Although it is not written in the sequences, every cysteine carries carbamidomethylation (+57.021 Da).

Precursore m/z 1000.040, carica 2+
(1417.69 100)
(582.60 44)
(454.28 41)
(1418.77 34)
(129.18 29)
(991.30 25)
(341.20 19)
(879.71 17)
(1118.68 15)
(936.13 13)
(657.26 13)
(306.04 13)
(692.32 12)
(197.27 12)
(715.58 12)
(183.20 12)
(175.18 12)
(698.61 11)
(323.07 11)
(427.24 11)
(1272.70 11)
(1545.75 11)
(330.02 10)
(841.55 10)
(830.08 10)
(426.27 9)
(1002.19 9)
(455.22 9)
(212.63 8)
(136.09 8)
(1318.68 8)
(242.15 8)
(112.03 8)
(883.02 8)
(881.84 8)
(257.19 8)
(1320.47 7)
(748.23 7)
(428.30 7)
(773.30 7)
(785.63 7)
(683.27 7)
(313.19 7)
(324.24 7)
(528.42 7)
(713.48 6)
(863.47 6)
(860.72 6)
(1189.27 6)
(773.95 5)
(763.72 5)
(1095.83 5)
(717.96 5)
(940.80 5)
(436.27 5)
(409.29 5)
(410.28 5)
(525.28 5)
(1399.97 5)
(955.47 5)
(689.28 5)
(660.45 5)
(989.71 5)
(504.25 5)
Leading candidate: KLVLKPSDEEVNETLER
How sure: very strong, 99%
Modifications: none; Monoisotopic mass: 1998.0633 Da; Share of listed intensity explained: 53%; Bond coverage: 10 of 16; Precursor neutral mass: 1998.065 Da
Interpreted peaks:
mz,ion
175.18,y1
242.15,b2
313.19,a3
341.20,b3
426.27,a4
436.27,b4-H2O
454.28,b4
455.22,b4 iso1
582.60,b5
830.08,y14++
860.72,y7
863.47,b8-H2O
879.71,y15++
936.13,y16++
989.71,y8
991.30,p-H2O++
1118.68,y9
1320.47,y11
1417.69,y12
1418.77,y12 iso1
1545.75,y13

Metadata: Sample species: Methylorubrum extorquens PA1. The sample: strain: PA1; material: bacterial cells. Enzyme used for proteolysis: trypsin. Instrument used: Orbitrap Fusion. Fragmentation used: HCD. MS2 resolution: low (0.5 m/z tolerance).